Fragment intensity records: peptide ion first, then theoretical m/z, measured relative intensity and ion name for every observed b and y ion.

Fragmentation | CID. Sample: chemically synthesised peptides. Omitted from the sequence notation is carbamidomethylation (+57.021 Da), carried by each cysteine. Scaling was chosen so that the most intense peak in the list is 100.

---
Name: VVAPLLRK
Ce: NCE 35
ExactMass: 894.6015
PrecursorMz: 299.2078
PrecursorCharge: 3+
mz: [199.144, 313.721, 349.240, 398.774]
i: [12, 7, 100, 29]
ion: ["b2", "y5^2+", "y6^2+", "y7^2+"]

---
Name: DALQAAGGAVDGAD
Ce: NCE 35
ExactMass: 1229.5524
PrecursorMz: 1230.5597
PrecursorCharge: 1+
mz: [499.251, 570.288, 604.257, 627.310, 661.279, 684.331, 732.316, 755.368, 803.353, 854.437, 931.412, 969.464, 1026.485, 1044.496, 1097.522, 1115.533]
i: [2, 6, 2, 6, 15, 5, 10, 29, 11, 49, 8, 25, 15, 8, 100, 5]
ion: ["b5", "b6", "y7", "b7", "y8", "b8", "y9", "b9", "y10", "b10", "y11", "b11", "b12", "y12", "b13", "y13"]

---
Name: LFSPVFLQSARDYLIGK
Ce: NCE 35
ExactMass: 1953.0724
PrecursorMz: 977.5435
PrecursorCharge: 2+
mz: [317.218, 348.192, 430.302, 511.785, 544.313, 575.814, 593.366, 623.851, 632.356, 681.364, 691.381, 705.891, 708.393, 755.425, 762.896, 804.465, 819.438, 847.467, 864.494, 875.980, 904.491, 921.001, 932.524, 935.531, 1019.556, 1022.563, 1090.593, 1150.621, 1246.694, 1263.706, 1361.721, 1410.774, 1509.842, 1524.785, 1606.895, 1637.869, 1693.927, 1750.953, 1807.974]
i: [13, 3, 7, 1, 8, 2, 29, 2, 6, 3, 6, 18, 8, 3, 10, 100, 20, 93, 14, 7, 7, 9, 10, 17, 2, 39, 2, 35, 15, 34, 55, 30, 4, 23, 13, 56, 7, 73, 10]
ion: ["y3", "b3", "y4", "y9^2+", "b5", "y10^2+", "y5", "b11^2+", "y11^2+", "b12^2+", "b6", "y12^2+", "y6", "y13^2+", "b13^2+", "b7", "b14^2+", "y15^2+", "y7", "b15^2+", "b16^2+", "y16^2+", "b8", "y8", "b9", "y9", "b10", "y10", "b11", "y11", "b12", "y12", "y13", "b13", "y14", "b14", "y15", "b15", "b16"]

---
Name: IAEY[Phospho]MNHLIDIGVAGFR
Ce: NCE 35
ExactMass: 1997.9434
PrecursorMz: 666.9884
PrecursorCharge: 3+
mz: [314.171, 322.187, 360.214, 379.209, 417.727, 450.246, 470.175, 474.269, 526.717, 530.811, 549.314, 557.201, 583.259, 599.341, 606.336, 640.773, 656.362, 688.241, 697.315, 719.420, 721.882, 725.825, 775.360, 802.284, 810.878, 834.447, 839.389, 843.397, 907.918, 912.923, 939.343, 943.437, 947.531, 1052.427, 1060.615, 1165.511, 1280.538, 1393.622, 1450.644]
i: [3, 3, 2, 36, 2, 35, 14, 2, 47, 3, 27, 6, 27, 4, 82, 100, 17, 2, 16, 27, 7, 34, 24, 5, 37, 72, 6, 26, 98, 3, 6, 46, 21, 17, 3, 8, 12, 1, 1]
ion: ["b3", "y2", "y7^2+", "y3", "y8^2+", "y4", "b7^2+", "y9^2+", "b8^2+", "y10^2+", "y5", "b4", "b9^2+", "y11^2+", "y6", "b10^2+", "y12^2+", "b5", "b11^2+", "y7", "y13^2+", "b12^2+", "b13^2+", "b6", "b14^2+", "y8", "b15^2+", "y14^2+", "y15^2+", "b16^2+", "b7", "y16^2+", "y9", "b8", "y10", "b9", "b10", "b11", "b12"]

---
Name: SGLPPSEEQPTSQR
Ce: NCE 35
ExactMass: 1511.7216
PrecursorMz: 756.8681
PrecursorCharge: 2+
mz: [588.310, 628.299, 668.325, 684.841, 716.369, 845.411, 925.426, 1158.539, 1255.591]
i: [5, 100, 1, 3, 2, 2, 3, 3, 2]
ion: ["y5", "y11^2+", "b7", "y12^2+", "y6", "y7", "b9", "y10", "y11"]

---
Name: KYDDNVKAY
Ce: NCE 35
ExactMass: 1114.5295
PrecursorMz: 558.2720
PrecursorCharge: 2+
mz: [182.081, 253.118, 292.166, 381.213, 407.193, 432.217, 467.735, 480.282, 494.225, 522.219, 594.325, 636.262, 709.352, 735.331, 824.378, 863.426, 934.463, 987.442]
i: [19, 36, 6, 27, 15, 7, 96, 6, 4, 40, 36, 2, 14, 67, 27, 100, 5, 59]
ion: ["y1", "y2", "b2", "y3", "b3", "b7^2+", "b8^2+", "y4", "y8^2+", "b4", "y5", "b5", "y6", "b6", "y7", "b7", "b8", "y8"]

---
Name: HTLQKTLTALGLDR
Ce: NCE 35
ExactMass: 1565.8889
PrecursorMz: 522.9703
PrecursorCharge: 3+
mz: [175.119, 239.114, 290.146, 352.198, 355.203, 373.214, 403.230, 411.745, 460.251, 462.269, 480.257, 497.788, 554.330, 573.336, 608.352, 639.382, 644.373, 664.898, 696.896, 715.422, 745.420, 858.504, 959.552]
i: [12, 15, 6, 3, 6, 3, 36, 18, 100, 21, 24, 21, 36, 61, 27, 6, 30, 33, 15, 36, 52, 15, 6]
ion: ["y1", "b2", "y2", "b3", "b6^2+", "y7^2+", "y3", "b7^2+", "y4", "b8^2+", "b4", "b9^2+", "b10^2+", "y5", "b5", "b12^2+", "y6", "y12^2+", "b13^2+", "y13^2+", "y7", "y8", "y9"]

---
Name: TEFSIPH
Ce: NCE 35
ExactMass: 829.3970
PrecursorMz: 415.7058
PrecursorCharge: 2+
mz: [231.098, 253.130, 300.661, 366.214, 378.166, 453.246, 465.198, 600.314]
i: [56, 7, 3, 4, 8, 13, 1, 100]
ion: ["b2", "y2", "y5^2+", "y3", "b3", "y4", "b4", "y5"]

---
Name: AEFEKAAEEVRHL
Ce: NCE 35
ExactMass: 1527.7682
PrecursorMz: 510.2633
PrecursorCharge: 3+
mz: [201.087, 213.135, 262.669, 269.161, 303.150, 327.190, 338.669, 374.187, 391.711, 425.262, 427.230, 438.709, 462.749, 477.198, 524.330, 526.796, 552.764, 591.317, 605.293, 630.815, 653.373, 664.852, 676.330, 699.344, 729.373, 747.367, 782.416, 853.453, 876.410, 924.490, 1005.452]
i: [17, 3, 20, 16, 5, 20, 2, 3, 9, 23, 100, 11, 23, 8, 25, 18, 1, 12, 6, 14, 41, 96, 16, 86, 2, 13, 11, 11, 10, 7, 4]
ion: ["b2", "y3^2+", "y4^2+", "y2", "b5^2+", "y5^2+", "b6^2+", "b7^2+", "y6^2+", "y3", "y7^2+", "b8^2+", "y8^2+", "b4", "y4", "y9^2+", "b10^2+", "y10^2+", "b5", "b11^2+", "y5", "y11^2+", "b6", "b12^2+", "y12^2+", "b7", "y6", "y7", "b8", "y8", "b9"]

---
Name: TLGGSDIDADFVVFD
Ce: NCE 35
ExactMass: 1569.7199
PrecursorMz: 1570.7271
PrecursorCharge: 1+
mz: [531.241, 626.318, 644.325, 741.345, 759.352, 812.383, 830.389, 927.409, 945.416, 1040.494, 1092.484, 1155.520, 1191.553, 1290.621, 1299.574, 1356.595, 1437.690]
i: [2, 8, 6, 6, 10, 16, 8, 17, 23, 6, 27, 28, 90, 100, 3, 23, 71]
ion: ["b6", "y5", "b7", "y6", "b8", "y7", "b9", "y8", "b10", "y9", "b11", "y10", "b12", "b13", "y12", "y13", "b14"]